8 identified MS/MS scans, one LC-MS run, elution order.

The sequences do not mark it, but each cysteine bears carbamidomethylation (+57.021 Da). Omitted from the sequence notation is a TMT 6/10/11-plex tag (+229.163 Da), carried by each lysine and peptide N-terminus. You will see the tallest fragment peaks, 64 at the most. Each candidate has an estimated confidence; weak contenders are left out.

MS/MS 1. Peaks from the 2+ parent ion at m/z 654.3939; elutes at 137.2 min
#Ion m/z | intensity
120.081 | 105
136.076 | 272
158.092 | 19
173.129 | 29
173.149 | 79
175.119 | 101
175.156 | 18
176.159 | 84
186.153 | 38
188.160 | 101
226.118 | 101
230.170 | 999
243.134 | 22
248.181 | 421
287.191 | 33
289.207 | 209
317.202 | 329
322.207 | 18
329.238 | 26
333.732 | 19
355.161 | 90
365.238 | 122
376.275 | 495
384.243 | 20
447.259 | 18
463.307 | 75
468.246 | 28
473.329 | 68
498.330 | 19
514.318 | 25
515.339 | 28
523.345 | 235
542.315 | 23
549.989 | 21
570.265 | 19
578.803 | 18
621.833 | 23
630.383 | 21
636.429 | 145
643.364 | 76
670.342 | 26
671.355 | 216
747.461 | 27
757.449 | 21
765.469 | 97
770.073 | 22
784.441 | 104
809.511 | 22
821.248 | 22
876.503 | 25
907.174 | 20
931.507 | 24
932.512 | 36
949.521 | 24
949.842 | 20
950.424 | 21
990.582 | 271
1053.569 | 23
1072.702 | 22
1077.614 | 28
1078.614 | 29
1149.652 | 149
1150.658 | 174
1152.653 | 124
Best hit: SPQELFK via the M+1 peak (good)
Source protein: Neurobeachin-like protein 1 (NBEAL1, Q6ZS30)
Organism: Homo sapiens
Residues the ladder does not order: P2-Q3
Ion assignments: 120.081 = imm F, 230.170 = tag ion, 289.207 = a1, 317.202 = b1, 355.161 = int(PQE), 376.275 = y1, 468.246 = int(PQEL), 514.318 = a3, 523.345 = y2, 542.315 = b3, 636.429 = y3, 643.364 = a4, 671.355 = b4, 747.461 = y4-H2O, 765.469 = y4, 784.441 = b5, 876.503 = y5-NH3, 931.507 = b6, 932.512 = b6+i, 990.582 = y6

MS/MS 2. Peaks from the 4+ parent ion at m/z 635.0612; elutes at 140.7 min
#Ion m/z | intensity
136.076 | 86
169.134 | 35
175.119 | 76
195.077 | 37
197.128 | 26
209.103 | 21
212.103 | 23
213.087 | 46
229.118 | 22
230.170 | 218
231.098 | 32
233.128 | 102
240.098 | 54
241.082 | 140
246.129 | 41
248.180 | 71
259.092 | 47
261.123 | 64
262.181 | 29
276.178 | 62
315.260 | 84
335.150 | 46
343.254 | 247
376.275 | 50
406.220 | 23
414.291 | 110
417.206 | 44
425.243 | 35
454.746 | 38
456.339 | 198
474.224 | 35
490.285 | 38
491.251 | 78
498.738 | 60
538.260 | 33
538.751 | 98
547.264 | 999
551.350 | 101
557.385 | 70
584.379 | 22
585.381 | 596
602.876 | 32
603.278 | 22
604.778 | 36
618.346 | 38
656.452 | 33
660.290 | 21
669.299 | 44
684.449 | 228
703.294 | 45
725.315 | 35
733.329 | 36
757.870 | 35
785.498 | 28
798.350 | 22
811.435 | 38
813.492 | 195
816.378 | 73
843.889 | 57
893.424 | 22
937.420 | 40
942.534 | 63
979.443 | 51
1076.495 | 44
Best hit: IIEVEEEQEDPYLNDRCR via the M+1 peak (firm)
Source protein: Fibulin-1 (FBLN1, P23142)
Organism: Homo sapiens
Residues the ladder does not order: L13-D15
Ion assignments: 136.076 = imm Y, 175.119 = y1, 213.087 = int(DP), 229.118 = int(EV), 230.170 = tag ion, 231.098 = int(EE-CO), 233.128 = int(PY-CO), 241.082 = int(EE-H2O), 246.129 = y3^2, 259.092 = int(EE), 261.123 = int(PY), 315.260 = a1, 335.150 = y2, 343.254 = b1, 417.206 = y6^2, 456.339 = b2, 474.224 = y3-NH3, 491.251 = y3, 498.738 = y7^2, 538.260 = y8-H2O^2, 538.751 = y8-NH3^2, 547.264 = y8^2, 557.385 = a3, 585.381 = b3, 603.278 = int(PYLND), 604.778 = y9^2, 656.452 = a4, 660.290 = y10-H2O^2, 669.299 = y10^2, 684.449 = b4, 703.294 = y5-NH3, 733.329 = y11^2, 785.498 = a5, 813.492 = b5, 816.378 = y6-NH3, 942.534 = b6, 979.443 = y7-NH3, 1076.495 = y8-NH3

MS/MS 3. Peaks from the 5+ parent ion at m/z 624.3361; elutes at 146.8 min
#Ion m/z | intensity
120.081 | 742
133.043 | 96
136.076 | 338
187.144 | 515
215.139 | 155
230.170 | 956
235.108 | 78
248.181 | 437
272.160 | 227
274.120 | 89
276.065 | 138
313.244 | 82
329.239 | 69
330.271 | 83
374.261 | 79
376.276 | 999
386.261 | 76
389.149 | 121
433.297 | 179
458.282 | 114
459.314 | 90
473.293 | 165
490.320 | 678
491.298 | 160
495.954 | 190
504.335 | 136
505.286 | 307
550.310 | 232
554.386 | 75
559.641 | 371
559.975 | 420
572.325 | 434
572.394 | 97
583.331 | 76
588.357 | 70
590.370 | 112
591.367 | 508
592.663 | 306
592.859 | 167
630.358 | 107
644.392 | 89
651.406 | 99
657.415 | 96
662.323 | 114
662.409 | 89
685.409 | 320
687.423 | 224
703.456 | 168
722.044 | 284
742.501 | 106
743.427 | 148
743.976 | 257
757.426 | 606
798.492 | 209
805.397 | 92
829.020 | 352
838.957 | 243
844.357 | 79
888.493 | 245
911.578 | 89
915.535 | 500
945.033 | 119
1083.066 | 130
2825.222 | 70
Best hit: VENILLHDRGHYVLCDFGSATNK via the M+1 peak (firm)
Source protein: AP2-associated protein kinase 1 (AAK1, Q2M2I8)
Organism: Homo sapiens
Residues the ladder does not order: H7-H11, C15-D16, F17-S19
Ion assignments: 120.081 = imm F, 133.043 = imm C(cam), 136.076 = imm Y, 230.170 = tag ion, 274.120 = int(LC), 276.065 = int(CD), 329.239 = b1, 376.276 = y1, 389.149 = int(LCD), 458.282 = b2, 473.293 = y2-NH3, 490.320 = y2, 505.286 = b11^3, 559.641 = b12^3, 559.975 = b12^3+i, 572.325 = b3, 591.367 = y3, 592.663 = b13^3, 630.358 = b14^3, 644.392 = y4-H2O, 657.415 = a4, 662.409 = y4, 685.409 = b4, 722.044 = b16^3, 757.426 = b11^2, 798.492 = b5, 838.957 = b12^2, 888.493 = b13^2, 911.578 = b6, 945.033 = b14^2

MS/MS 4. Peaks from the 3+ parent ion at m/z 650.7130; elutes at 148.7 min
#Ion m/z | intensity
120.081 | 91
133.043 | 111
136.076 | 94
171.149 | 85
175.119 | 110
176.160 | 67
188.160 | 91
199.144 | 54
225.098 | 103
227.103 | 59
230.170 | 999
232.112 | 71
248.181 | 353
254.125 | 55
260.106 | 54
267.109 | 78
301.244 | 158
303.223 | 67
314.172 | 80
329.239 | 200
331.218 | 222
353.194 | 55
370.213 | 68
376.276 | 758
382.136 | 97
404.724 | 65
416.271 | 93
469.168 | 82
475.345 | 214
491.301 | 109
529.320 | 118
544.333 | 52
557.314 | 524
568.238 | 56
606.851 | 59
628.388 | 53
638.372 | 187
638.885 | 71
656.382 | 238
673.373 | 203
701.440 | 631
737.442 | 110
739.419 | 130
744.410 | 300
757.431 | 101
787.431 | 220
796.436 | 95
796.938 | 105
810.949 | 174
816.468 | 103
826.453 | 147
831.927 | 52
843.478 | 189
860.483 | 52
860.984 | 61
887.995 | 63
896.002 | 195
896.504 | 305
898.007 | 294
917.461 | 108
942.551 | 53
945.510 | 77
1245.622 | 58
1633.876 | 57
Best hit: VSAGEAVVNRVFDK via the M+1 peak (firm)
Source protein: Proteasome subunit beta type-9 (PSMB9, P28065)
Organism: Homo sapiens
Residues the ladder does not order: A3-G4, N9-R10
Ion assignments: 120.081 = imm F, 230.170 = tag ion, 301.244 = a1, 329.239 = b1, 376.276 = y1, 416.271 = b2, 491.301 = y2, 544.333 = b4, 606.851 = b10^2, 638.372 = y3, 638.885 = y9^2, 656.382 = b11^2, 673.373 = b5, 737.442 = y4, 744.410 = b6, 787.431 = b13^2, 810.949 = y13^2, 843.478 = b7, 942.551 = b8

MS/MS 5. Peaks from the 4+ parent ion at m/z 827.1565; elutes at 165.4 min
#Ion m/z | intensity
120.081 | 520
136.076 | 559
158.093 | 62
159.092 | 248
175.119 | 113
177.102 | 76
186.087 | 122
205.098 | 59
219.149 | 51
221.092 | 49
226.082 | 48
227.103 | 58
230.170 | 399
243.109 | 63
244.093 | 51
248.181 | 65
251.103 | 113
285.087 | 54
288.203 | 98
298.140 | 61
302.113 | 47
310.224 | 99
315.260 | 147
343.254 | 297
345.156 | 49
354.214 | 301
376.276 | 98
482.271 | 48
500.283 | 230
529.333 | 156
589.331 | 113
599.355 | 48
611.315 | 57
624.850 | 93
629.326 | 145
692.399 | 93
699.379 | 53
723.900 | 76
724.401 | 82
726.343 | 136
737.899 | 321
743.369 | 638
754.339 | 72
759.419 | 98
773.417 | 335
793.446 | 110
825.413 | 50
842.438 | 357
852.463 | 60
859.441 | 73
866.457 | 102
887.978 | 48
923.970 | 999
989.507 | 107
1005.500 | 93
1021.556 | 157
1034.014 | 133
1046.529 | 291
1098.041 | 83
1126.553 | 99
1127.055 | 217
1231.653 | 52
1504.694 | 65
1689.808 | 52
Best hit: LWYTLDRAPEAWDYGQGFVNEEM[+15.9949]IR via the M+1 peak (firm)
Source protein: NADH-cytochrome b5 reductase 3 (CYB5R3, P00387)
Organism: Homo sapiens
Residues the ladder does not order: L5-D6, P9-E10, F18-M23
Ion assignments: 120.081 = imm F, 136.076 = imm Y, 158.093 = y1-NH3, 159.092 = imm W, 175.119 = y1, 177.102 = int(GF-CO), 186.087 = int(GQ), 205.098 = int(GF), 221.092 = int(YG), 226.082 = int(NE-H2O), 227.103 = int(PE), 230.170 = tag ion, 243.109 = int(GQG), 244.093 = int(NE), 288.203 = y2, 298.140 = int(APE), 302.113 = int(WD), 315.260 = a1, 343.254 = b1, 500.283 = y4-CH4SO, 529.333 = b2, 589.331 = b7^2, 624.850 = b8^2, 629.326 = y5-CH4SO, 692.399 = b3, 737.899 = b10^2, 743.369 = y6-CH4SO, 773.417 = b11^2, 793.446 = b4, 842.438 = y7-CH4SO, 866.457 = b12^2, 923.970 = b13^2, 989.507 = y8-CH4SO, 1005.500 = b14^2, 1021.556 = b6, 1034.014 = b15^2, 1046.529 = y9-CH4SO, 1098.041 = b16^2, 1126.553 = b17^2, 1127.055 = b17^2+i

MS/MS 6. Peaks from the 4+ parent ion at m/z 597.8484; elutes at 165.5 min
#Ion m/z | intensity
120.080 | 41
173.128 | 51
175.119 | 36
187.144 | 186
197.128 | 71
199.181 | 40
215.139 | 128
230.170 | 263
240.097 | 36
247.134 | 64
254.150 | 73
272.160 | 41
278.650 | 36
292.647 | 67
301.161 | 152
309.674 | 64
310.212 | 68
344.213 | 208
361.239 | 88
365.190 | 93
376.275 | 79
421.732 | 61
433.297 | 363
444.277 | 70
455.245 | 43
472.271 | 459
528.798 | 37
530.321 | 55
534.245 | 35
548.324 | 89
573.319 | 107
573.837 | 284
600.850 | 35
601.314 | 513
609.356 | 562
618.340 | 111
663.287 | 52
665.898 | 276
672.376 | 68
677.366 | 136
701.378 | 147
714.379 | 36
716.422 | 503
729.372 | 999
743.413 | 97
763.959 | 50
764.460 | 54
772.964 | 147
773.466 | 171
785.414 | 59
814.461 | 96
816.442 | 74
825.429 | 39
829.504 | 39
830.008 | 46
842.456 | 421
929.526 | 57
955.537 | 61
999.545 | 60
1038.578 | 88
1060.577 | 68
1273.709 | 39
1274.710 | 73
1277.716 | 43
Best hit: NQEQLLTLASILREDGK via the M+2 peak (firm)
Source protein: Heme-binding protein 2 (HEBP2, Q9Y5Z4)
Organism: Homo sapiens
Residues the ladder does not order: I11-R13
Ion assignments: 187.144 = int(LT-CO), 197.128 = int(LT-H2O), 215.139 = int(LT), 230.170 = tag ion, 254.150 = int(LAS-H2O), 272.160 = int(LAS), 344.213 = b1, 376.275 = y1, 433.297 = y2, 455.245 = b2-NH3, 472.271 = b2, 530.321 = y7^2, 548.324 = y3, 573.319 = a3, 573.837 = y8^2, 601.314 = b3, 609.356 = y9^2, 665.898 = y10^2, 677.366 = y4, 701.378 = a4, 716.422 = y11^2, 729.372 = b4, 763.959 = y12-H2O^2, 764.460 = y12-H2O^2+i, 772.964 = y12^2, 773.466 = y12^2+i, 814.461 = a5, 816.442 = y5-NH3, 825.429 = b5-NH3, 829.504 = y13^2, 830.008 = y13^2+i, 842.456 = b5, 929.526 = y6-NH3, 955.537 = b6, 1038.578 = b7-H2O

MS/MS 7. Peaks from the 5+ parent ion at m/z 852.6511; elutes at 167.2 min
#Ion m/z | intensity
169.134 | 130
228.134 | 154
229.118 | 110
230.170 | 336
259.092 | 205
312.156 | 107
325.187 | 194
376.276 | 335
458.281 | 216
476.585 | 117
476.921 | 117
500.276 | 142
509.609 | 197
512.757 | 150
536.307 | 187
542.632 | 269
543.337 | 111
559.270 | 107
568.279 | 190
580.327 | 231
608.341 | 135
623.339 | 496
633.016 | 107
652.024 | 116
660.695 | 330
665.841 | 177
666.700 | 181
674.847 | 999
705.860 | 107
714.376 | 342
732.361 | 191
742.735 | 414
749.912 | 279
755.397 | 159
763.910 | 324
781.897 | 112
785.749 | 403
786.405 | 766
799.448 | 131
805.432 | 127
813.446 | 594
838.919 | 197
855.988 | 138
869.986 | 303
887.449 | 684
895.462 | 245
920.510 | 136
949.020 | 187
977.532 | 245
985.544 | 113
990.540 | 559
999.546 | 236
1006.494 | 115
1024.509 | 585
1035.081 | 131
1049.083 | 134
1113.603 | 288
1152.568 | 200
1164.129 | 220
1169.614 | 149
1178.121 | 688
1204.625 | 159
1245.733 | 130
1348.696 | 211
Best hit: ALERREEEANVVLTGTVEEILNVDPVQHTYSCK via the M+2 peak (firm)
Source protein: Agrin (AGRN, O00468)
Organism: Homo sapiens
Residues the ladder does not order: A1-E3, R4-N10, P25-V26
Ion assignments: 228.134 = int(LN), 229.118 = int(VE), 230.170 = tag ion, 259.092 = int(EE), 312.156 = int(VDP), 325.187 = int(PVQ), 376.276 = y1, 476.585 = b10^3, 476.921 = b10^3+i, 509.609 = b11^3, 512.757 = y6^2, 536.307 = y2, 542.632 = b12^3, 543.337 = b3, 568.279 = y7-NH3^2, 580.327 = b13^3, 623.339 = y3, 633.016 = b15^3, 665.841 = y9-H2O^2, 666.700 = b16^3, 674.847 = y9^2, 705.860 = b10-NH3^2, 714.376 = b10^2, 732.361 = y10^2, 742.735 = b18^3, 755.397 = b11-NH3^2, 763.910 = b11^2, 781.897 = y11^2, 785.749 = b19^3, 786.405 = y4, 813.446 = b12^2, 838.919 = y12^2, 869.986 = b13^2, 887.449 = y5, 895.462 = y13^2, 920.510 = b14^2, 949.020 = b15^2, 990.540 = b16-H2O^2, 999.546 = b16^2, 1006.494 = y6-H2O, 1024.509 = y6, 1049.083 = b17^2, 1152.568 = y7, 1169.614 = b19-NH3^2, 1178.121 = b19^2, 1348.696 = y9

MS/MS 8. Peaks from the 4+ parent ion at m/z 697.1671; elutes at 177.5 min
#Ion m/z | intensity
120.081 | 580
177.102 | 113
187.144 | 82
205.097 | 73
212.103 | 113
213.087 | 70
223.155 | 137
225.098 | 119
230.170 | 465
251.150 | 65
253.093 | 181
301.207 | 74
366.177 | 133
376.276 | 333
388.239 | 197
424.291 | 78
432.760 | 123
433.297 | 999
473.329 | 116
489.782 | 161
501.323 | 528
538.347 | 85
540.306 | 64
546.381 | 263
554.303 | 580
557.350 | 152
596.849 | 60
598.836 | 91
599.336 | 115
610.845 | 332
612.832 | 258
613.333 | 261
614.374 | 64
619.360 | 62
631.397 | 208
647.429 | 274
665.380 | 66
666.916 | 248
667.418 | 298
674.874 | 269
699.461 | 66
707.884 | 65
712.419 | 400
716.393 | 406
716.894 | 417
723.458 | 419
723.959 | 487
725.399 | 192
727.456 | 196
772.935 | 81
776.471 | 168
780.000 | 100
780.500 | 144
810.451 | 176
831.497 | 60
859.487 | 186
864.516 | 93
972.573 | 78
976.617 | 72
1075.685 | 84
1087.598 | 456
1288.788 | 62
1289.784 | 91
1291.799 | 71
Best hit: ASLPNFLDHIIASVVENKK via the M+3 peak (firm)
Source protein: Lysine-specific demethylase 3B (KDM3B, Q7LBC6)
Organism: Homo sapiens
Residues the ladder does not order: P4-N5, S13-V14, N17-K18
Ion assignments: 120.081 = imm F, 230.170 = tag ion, 301.207 = b1, 366.177 = int(LDH), 376.276 = y1, 388.239 = b2, 424.291 = y3^2, 473.329 = a3, 501.323 = b3, 538.347 = y5^2, 612.832 = b9^2, 613.333 = b9^2+i, 631.397 = y7^2, 666.916 = y8^2, 667.418 = y8^2+i, 712.419 = b5, 723.458 = y9^2, 723.959 = y9^2+i, 780.000 = y10^2, 780.500 = y10^2+i, 831.497 = a6, 859.487 = b6, 972.573 = b7, 976.617 = y4, 1075.685 = y5, 1087.598 = b8

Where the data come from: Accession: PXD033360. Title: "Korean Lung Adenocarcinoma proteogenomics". The material is from Homo sapiens. Proteins were subjected to digestion with trypsin. Instrument used: Q Exactive. Fragmentation used: HCD.